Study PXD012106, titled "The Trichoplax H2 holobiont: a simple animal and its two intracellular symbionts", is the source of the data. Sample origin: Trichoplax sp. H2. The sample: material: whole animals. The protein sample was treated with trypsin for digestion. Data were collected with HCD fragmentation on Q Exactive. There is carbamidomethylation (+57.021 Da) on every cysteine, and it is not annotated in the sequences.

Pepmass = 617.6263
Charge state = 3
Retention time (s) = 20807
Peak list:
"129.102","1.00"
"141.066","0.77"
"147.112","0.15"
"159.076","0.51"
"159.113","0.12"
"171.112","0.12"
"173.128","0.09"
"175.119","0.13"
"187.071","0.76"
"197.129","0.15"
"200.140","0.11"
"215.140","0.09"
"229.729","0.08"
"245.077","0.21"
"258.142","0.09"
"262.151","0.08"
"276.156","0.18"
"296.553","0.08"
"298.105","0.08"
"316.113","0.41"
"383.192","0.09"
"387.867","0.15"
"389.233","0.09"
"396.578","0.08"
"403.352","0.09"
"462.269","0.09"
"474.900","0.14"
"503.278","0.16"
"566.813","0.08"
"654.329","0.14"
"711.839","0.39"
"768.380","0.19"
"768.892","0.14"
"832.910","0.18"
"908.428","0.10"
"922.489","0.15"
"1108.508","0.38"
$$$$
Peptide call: ADEIDAKAEEEFNIEK 0.99
Mods: none; Molecular formula: C79H123N19O32; Mass error: -0.6 ppm; Share of listed intensity explained: 65%; Source protein: V-type proton ATPase subunit E (TRIADDRAFT_63784, B3RT30); Protein positions: 27-42; Neutral mass: 1849.857 Da
Fragment assignments: 129.102 (y1-H2O), 147.112 (y1), 159.076 (a2), 187.071 (b2), 200.140 (int(AK)), 245.077 (int(DE)), 258.142 (y2-H2O), 276.156 (y2), 298.105 (b3-H2O), 316.113 (b3), 389.233 (y3), 503.278 (y4), 654.329 (y11^2+), 711.839 (y12^2+), 768.380 (y13^2+), 832.910 (y14^2+), 908.428 (y7), 1108.508 (y9)